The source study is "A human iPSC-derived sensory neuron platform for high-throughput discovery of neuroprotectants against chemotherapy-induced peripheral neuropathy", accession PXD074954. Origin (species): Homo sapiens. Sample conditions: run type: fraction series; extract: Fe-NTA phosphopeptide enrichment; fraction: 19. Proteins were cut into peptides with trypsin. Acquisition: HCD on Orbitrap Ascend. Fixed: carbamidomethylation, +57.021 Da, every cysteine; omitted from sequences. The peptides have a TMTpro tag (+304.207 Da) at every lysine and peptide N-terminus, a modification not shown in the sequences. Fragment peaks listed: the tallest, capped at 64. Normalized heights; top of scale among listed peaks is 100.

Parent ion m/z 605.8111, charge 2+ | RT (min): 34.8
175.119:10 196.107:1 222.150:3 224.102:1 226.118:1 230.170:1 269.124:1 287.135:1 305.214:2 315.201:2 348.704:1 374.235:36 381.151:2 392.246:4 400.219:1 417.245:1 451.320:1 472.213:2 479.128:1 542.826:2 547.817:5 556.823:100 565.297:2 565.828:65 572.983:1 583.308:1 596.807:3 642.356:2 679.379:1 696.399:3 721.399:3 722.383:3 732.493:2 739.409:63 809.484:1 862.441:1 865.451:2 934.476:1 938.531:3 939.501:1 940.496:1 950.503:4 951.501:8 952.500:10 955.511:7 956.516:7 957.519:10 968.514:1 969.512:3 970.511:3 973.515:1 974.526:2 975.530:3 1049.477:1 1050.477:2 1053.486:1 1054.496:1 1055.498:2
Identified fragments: 175.119 y1 +R; 417.245 y3 +LE; 642.356 y5 +PQ; 739.409 y6 +P; 472.213 b1 +S(+79.97); 287.135 y2-NH3; 400.219 y3-NH3; 721.399 y6-H2O; 722.383 y6-NH3; 696.399 b4-H3PO4; 809.484 b5-H3PO4; 938.531 b6-H3PO4; 556.823 precursor-H3PO4++; 596.807 precursor-H2O++; 226.118 internal-PQ; 565.297 internal-PPQLE; 305.214 whole tag
Call: S(+79.97)PPQLER
Assignment confidence: almost certain, 99%
Other contenders: nothing close
Modified residues: phosphorylation on S1; Chemical formula: C43[13C]7H85N12[15N]2O18P; Theoretical neutral mass: 1209.6079 Da; Error: -0.2 ppm; Matched intensity: 49%; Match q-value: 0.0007; Organism: Homo sapiens; Precursor neutral mass: 1209.608 Da